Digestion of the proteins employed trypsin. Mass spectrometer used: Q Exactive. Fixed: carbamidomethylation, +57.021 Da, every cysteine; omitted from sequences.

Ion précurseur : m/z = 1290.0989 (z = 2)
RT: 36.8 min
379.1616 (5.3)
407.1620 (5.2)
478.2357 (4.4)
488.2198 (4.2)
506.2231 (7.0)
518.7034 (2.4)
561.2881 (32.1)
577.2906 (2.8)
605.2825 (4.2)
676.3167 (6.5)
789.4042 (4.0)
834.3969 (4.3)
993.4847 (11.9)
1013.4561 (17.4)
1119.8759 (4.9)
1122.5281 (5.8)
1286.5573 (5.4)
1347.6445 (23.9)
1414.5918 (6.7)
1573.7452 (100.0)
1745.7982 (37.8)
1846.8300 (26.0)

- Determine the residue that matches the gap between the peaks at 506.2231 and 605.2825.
  It works out to 99.0594, which fits valine (V) (residue mass 99.0684).

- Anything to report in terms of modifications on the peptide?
  The answer is no.

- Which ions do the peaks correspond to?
  y15 1573.7452, y17 1745.7982, y5 561.2881, y18 1846.8300, y13 1347.6445, y9 993.4847, b5 506.2231, y6 676.3167, y10 1122.5281, a4 379.1616, b4 407.1620, b8 834.3969, b6 605.2825, b5-H2O 488.2198, y7 789.4042

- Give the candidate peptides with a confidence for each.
  SDGFVVQTGDPEGPAEGFIDPSTEK, probability 99%

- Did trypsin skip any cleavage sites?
  There are none.

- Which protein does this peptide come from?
  Peptidyl-prolyl cis-trans isomerase CYP38, chloroplastic (CYP38, Q9SSA5), residues 291 to 315; it is shared, with other genes numbering 1.